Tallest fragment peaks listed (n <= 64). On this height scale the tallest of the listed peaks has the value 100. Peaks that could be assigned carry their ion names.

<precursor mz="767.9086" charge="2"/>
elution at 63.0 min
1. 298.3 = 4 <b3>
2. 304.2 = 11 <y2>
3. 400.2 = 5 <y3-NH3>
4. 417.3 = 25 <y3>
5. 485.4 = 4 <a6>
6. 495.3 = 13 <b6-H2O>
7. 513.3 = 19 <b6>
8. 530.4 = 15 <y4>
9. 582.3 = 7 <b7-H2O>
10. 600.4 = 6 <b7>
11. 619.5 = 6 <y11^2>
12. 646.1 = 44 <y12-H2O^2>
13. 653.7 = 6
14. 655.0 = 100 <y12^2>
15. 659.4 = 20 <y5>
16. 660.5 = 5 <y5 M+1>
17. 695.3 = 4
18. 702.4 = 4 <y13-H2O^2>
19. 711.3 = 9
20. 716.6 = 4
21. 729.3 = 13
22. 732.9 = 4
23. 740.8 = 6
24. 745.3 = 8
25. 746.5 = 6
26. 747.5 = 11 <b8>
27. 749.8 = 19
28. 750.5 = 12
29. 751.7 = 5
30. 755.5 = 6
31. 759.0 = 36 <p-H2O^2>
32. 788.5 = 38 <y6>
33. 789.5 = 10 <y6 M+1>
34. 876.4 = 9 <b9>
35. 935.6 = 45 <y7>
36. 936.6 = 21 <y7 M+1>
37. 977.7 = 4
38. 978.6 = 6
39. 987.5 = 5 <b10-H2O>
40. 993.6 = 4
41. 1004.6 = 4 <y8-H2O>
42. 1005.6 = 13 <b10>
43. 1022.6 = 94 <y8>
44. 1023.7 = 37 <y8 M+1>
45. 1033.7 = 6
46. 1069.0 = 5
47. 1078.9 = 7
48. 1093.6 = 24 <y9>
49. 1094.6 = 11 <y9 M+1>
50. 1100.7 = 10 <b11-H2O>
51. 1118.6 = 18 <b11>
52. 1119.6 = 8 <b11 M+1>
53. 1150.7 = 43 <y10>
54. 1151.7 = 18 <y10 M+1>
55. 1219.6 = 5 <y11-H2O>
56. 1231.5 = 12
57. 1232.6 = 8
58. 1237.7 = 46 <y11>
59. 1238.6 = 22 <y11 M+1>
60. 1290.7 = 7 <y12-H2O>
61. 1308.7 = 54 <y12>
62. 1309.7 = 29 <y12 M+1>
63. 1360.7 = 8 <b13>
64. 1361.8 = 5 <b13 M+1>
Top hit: LIASGASFEEILER
Confidence: 99%
Precursor error: -0.8 ppm
Bonds covered: 12 of 13
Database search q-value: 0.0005

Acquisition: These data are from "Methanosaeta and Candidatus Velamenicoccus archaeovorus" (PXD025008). Differential ultracentrifugation (10 000 S and 100 S), protein extraction, SDS-PAGE with 10 slices per lane, in-gel trypsin digestion, C18 ZipTip cleanup, Easy-nLC II nano-HPLC with LTQ Orbitrap Velos MS/MS. Sample details: run type: fraction series; organism: Methanosaeta and Candidatus Velamenicoccus archaeovorus (enrichment culture); material: cells; medium: methanogenic medium with limonene as carbon source; fraction: gel slice 02. The peptides result from digestion with trypsin. MS instrument: LTQ Orbitrap Velos | fragmentation: CID. Fragments were measured at unit resolution, so match them within 0.5 m/z.